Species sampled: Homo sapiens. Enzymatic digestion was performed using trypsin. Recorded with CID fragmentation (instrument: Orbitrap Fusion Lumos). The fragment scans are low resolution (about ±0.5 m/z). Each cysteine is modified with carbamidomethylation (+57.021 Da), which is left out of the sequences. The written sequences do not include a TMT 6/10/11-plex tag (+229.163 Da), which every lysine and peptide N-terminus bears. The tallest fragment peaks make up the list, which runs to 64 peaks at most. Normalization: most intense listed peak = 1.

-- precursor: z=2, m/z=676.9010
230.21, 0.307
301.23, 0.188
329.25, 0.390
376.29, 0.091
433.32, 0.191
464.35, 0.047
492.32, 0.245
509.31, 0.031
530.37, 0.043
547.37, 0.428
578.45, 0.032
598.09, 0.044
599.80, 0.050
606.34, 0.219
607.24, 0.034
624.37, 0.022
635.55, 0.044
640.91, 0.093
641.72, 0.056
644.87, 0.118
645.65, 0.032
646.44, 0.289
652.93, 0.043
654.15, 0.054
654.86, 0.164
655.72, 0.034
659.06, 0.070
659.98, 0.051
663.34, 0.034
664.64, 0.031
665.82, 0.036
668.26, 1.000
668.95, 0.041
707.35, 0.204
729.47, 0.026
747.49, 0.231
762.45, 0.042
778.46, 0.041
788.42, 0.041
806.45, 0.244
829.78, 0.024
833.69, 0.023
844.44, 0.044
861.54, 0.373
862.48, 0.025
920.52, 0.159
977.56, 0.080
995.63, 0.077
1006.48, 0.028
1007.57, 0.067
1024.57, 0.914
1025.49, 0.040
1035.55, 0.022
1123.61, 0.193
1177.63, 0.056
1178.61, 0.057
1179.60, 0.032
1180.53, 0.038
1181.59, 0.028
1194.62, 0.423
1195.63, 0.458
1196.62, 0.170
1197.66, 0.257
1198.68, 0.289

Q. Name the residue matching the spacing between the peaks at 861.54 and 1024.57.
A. The gap equals 163.03 and corresponds to tyrosine (Y), which has a residue mass of 163.06.

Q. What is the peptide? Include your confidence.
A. VYNTVNGK
Probability: 99%

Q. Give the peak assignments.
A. a1 at 301.23, b1 at 329.25, y1 at 376.29, y2 at 433.32, a2 at 464.35, b2 at 492.32, y3-NH3 at 530.37, y3 at 547.37, a3 at 578.45, b3 at 606.34, b3 isotope at 607.24, y4 at 646.44, prec-H2O++ at 668.26, b4 at 707.35, y5-H2O at 729.47, y5 at 747.49, a5 at 778.46, b5-H2O at 788.42, b5 at 806.45, y6-NH3 at 844.44, y6 at 861.54, y6 isotope at 862.48, b6 at 920.52, b7 at 977.56, y7-H2O at 1006.48, y7-NH3 at 1007.57, y7 at 1024.57, y7 isotope at 1025.49

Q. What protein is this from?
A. WD repeat-containing protein 62 (WDR62, O43379), residues 654 to 661.